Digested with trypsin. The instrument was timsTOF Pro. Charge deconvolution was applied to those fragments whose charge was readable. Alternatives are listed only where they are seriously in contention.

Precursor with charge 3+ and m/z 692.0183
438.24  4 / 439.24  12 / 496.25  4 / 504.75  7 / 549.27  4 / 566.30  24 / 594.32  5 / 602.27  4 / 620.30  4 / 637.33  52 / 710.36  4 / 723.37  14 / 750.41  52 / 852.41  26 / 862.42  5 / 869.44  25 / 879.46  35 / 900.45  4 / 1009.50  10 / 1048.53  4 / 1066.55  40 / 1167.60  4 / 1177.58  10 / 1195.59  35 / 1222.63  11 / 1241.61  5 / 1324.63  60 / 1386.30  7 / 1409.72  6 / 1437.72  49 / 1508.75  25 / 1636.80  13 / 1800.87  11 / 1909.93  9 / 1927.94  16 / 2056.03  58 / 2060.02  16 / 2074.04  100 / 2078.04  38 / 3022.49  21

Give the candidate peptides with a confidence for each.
{"LHTLEEEK[+86.0368]EELAQYQK": "probable, 90%"}

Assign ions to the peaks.
ion	m/z
y3	438.24
y8-17(2+)	496.25
y8(2+)	504.75
y4-17	549.27
y4	566.30
b5	594.32
int EEEK[+86.0368]	602.27
y5-17	620.30
y5	637.33
b11-18(2+)	710.36
b6	723.37
y6	750.41
b7	852.41
y7-17	862.42
y7	879.46
b14(2+)	900.45
b8-18	1048.53
b8	1066.55
b9-18	1177.58
b9	1195.59
y9	1222.63
b10	1324.63
a11	1409.72
b11	1437.72
b12	1508.75
b13	1636.80
b15-18	1909.93
b15	1927.94
precursor	2074.04

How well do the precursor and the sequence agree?
The calculated value is m/z 692.0161, and the resulting error is +3.1 ppm.